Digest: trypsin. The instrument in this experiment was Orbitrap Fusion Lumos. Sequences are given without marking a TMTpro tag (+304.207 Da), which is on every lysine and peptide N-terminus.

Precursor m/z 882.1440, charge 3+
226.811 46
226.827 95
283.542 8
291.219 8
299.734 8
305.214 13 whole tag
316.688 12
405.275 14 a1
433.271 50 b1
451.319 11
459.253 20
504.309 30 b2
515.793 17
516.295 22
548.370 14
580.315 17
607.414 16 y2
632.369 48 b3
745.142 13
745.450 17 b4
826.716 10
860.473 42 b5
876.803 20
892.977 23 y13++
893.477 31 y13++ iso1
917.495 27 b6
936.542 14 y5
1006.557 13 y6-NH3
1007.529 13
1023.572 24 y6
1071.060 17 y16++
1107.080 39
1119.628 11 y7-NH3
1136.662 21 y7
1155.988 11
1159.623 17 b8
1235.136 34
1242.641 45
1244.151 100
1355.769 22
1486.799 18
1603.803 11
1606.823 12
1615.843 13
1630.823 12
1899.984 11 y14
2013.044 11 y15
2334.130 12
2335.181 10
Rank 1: QAQIN(deam)GLEMAFLSAEEKR, 99%
Formula: C103[13C]14H192N26[15N]4O36S | Calculated mass: 2643.4187 Da | Precursor mass error: -3.2 ppm | Matched intensity: 40% | Bond coverage: 11 of 17 | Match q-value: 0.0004 | Observed mass: 2643.410 Da | Stretches of unproven order: L7-E8, M9-F11, A14-E16, K17-R18